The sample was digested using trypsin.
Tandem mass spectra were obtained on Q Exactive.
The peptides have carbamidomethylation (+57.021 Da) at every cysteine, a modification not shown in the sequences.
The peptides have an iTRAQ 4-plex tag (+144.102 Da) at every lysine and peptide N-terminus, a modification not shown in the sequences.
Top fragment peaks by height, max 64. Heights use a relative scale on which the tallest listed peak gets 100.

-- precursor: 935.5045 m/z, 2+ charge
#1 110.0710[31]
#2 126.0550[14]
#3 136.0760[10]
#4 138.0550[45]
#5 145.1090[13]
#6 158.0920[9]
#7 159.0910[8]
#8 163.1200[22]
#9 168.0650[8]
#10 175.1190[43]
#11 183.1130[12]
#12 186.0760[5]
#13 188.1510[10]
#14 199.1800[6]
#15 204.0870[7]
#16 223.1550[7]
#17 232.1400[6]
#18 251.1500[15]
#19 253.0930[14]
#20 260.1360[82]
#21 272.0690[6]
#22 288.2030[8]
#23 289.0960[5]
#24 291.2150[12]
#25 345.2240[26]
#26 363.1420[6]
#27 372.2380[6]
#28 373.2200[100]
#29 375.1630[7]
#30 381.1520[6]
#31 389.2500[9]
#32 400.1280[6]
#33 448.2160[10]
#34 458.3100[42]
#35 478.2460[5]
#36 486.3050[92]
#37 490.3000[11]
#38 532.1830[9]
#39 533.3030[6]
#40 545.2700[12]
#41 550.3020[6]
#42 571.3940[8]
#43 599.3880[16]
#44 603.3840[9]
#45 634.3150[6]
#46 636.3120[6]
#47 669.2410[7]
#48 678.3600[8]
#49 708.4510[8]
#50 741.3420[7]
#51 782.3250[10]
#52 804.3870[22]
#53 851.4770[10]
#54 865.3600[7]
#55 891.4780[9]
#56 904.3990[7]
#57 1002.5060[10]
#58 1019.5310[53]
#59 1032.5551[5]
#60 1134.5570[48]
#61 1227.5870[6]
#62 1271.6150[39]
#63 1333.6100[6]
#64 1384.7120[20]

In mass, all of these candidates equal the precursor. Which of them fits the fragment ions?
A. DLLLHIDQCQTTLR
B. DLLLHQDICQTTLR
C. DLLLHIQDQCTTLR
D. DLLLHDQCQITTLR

DLLLHDQCQITTLR, candidate D. Counting the matched b and y ions gives 12 for A, 13 for B, 12 for C and 17 for D.

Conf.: 0.99
Peak identities: 373.2200 b2, 486.3050 b3, 260.1360 b1, 1019.5310 y8, 1134.5570 y9, 175.1190 y1, 458.3100 a3, 1271.6150 y10, 110.0710 imm. H, 345.2240 a2, 1384.7120 y11, 599.3880 b4, 251.1500 LH internal, 253.0930 HD internal, 145.1090 whole tag, 490.3000 y4, 1002.5060 y8-NH3, 851.4770 b6, 891.4780 y7, 603.3840 y5, 158.0920 y1-NH3, 532.1830 DQCQ internal, 389.2500 y3, 571.3940 a4, 288.2030 y2, 223.1550 LH-CO internal, 636.3120 y10++, 232.1400 a1, 634.3150 b9++, 381.1520 HDQ internal, 289.0960 QC internal